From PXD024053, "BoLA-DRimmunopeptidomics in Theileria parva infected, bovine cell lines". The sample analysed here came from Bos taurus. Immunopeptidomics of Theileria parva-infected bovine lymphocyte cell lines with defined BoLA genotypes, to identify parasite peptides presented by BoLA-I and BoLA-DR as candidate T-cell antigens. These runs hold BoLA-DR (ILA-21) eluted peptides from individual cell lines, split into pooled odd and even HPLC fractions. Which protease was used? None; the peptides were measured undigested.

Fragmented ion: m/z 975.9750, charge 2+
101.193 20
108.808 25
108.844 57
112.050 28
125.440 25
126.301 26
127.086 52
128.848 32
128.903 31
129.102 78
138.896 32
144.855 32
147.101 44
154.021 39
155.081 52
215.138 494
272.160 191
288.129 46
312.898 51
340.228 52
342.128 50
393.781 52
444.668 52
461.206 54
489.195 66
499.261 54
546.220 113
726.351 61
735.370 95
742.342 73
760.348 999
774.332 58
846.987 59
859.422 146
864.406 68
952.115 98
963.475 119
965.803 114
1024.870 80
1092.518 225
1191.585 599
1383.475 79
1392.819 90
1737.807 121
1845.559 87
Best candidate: DYSKLQEVEVPEDFGPV
Probability correct: 90%
Formula: C88H131N19O31
Calculated monoisotopic mass: 1949.9258 Da
Intensity explained: 67%
Bond coverage: 7 of 16
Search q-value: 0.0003
From protein: EMAP like 2 (EML2, A0A3Q1LJU5)
Organism: Bos taurus
Neutral mass: 1949.935 Da
Fragment ions: 127.086 = internal GP-CO; 155.081 = internal GP; 215.138 = y2; 272.160 = y3; 342.128 = internal PED; 489.195 = internal PEDF; 546.220 = internal PEDFG; 735.370 = b6; 742.342 = y7-H2O; 760.348 = y7; 859.422 = y8; 864.406 = b7; 963.475 = b8; 1092.518 = b9; 1191.585 = b10